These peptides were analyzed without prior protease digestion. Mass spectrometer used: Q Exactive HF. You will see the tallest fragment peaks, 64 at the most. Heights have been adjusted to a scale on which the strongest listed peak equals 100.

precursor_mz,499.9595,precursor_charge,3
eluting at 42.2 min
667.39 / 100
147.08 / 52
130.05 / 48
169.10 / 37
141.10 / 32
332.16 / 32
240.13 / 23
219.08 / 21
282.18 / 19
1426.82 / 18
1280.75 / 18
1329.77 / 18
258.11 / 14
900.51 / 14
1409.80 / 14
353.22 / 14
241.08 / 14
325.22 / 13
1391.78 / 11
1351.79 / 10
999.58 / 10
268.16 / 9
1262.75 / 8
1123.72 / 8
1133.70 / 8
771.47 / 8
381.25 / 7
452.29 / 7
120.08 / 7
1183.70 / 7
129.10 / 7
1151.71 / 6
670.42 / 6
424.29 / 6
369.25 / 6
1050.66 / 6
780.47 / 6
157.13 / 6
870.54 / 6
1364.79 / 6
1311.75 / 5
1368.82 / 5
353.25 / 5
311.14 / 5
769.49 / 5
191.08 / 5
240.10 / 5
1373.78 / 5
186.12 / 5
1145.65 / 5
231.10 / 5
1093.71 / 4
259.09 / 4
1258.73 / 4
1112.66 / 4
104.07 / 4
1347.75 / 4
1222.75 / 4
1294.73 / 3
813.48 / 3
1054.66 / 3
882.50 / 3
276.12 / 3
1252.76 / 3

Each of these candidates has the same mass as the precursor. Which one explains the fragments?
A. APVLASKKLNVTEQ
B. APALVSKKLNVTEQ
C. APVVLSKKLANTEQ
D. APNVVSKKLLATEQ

Best fit: B
Count of matched b and y ions: 10 for A, 12 for B, 8 for C and 8 for D.

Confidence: near certain, 99%
Marked peaks:
y1: 147.08
y1-NH3: 130.05
b2: 169.10
a2: 141.10
b3: 240.13
int. PAL: 282.18
y13: 1426.82
y12: 1329.77
y2-H2O: 258.11
y13-NH3: 1409.80
b4: 353.22
a4: 325.22
b13: 1351.79
int. PALV: 381.25
b5: 452.29
a5: 424.29
y12-H2O: 1311.75
y10: 1145.65
int. TE: 231.10
y2-NH3: 259.09
y11: 1258.73
b12: 1222.75
y2: 276.12